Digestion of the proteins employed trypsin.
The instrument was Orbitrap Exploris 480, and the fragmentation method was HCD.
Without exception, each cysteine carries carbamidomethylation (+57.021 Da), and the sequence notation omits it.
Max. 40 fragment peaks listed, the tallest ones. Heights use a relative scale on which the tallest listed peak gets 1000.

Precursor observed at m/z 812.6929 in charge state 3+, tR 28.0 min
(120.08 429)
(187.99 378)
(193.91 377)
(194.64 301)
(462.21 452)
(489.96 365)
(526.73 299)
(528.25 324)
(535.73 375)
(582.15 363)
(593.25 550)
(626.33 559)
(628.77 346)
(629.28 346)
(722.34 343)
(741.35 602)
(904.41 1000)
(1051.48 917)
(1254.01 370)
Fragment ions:
imm. F: 120.08
b9-H2O²⁺: 462.21
b10-H2O²⁺: 526.73
b10²⁺: 535.73
b11²⁺: 593.25
y6: 626.33
b12²⁺: 628.77
y7: 741.35
y8: 904.41
y9: 1051.48
Potential peptides: {"RPPDSDVSSEDAEFYDGDHGLK": "90%"}
Modifications: none; Chemical formula: C103H150N28O41; Monoisotopic mass: 2435.0513 Da; Precursor error: +2.3 ppm